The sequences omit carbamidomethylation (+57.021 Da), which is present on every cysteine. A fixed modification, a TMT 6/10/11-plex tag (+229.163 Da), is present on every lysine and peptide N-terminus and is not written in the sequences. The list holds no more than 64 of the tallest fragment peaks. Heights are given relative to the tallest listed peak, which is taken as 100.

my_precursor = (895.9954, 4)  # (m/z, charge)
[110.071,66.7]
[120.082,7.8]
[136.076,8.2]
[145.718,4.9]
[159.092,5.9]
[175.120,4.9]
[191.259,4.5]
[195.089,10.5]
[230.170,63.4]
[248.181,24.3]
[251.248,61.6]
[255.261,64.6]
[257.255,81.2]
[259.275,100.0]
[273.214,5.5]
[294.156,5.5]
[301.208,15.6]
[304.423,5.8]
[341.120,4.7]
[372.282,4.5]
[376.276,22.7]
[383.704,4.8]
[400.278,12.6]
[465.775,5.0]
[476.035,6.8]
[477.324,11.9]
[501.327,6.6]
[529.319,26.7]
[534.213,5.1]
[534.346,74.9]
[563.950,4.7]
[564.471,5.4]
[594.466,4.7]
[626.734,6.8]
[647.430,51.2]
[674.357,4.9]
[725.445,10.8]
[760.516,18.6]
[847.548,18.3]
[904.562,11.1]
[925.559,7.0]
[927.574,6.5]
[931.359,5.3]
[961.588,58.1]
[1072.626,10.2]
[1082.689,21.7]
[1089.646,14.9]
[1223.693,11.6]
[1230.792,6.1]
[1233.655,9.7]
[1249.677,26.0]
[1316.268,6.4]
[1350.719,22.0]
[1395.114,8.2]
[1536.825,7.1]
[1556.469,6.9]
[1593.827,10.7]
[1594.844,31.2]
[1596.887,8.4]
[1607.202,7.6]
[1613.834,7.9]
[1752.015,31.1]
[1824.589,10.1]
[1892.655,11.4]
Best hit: AVEPVKPIGWTDVHGWTCQGGSLLGTK
Confidence: 99%
Alternatives: none in contention
Error: +1.2 ppm
Bonds covered: 18 of 26
From protein: 6-phosphofructokinase (MGAL_10B043406, A0A8B6H991)
Location: 144-170
Assigned peaks: y1 +K at 376.276 | y2 +T at 477.324 | y3 +G at 534.346 | y4 +L at 647.430 | y5 +L at 760.516 | y6 +S at 847.548 | y7 +G at 904.562 | y8 +G at 961.588 | y9 +Q at 1089.646 | y10 +C at 1249.677 | y11 +T at 1350.719 | y13 +GW at 1593.827 | b1 +A at 301.208 | b2 +V at 400.278 | b3 +E at 529.319 | b5 +PV at 725.445 | b6 +K at 1082.689 | b12 at 1752.015 | y9-NH3 at 1072.626 | b26-NH3++ at 1594.844 | a1 at 273.214 | a2 at 372.282 | a3 at 501.327 | int(HG) at 195.089 | int(VHG) at 294.156 | imm. H at 110.071 | imm. W at 159.092 | intact tag at 230.170

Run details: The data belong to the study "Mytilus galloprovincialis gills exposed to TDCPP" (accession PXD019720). The origin of the sample is Mytilus galloprovincialis. The sample: run type: fraction series; material: gills; mixed conditions: control, solvent control (acetone) and TDCPP 10 µg/L at 7 and 28 days; extract: high pH reversed-phase peptide fraction; fraction: fraction 8. Peptides were produced with trypsin as the protease. Acquisition instrument: LTQ Orbitrap Elite.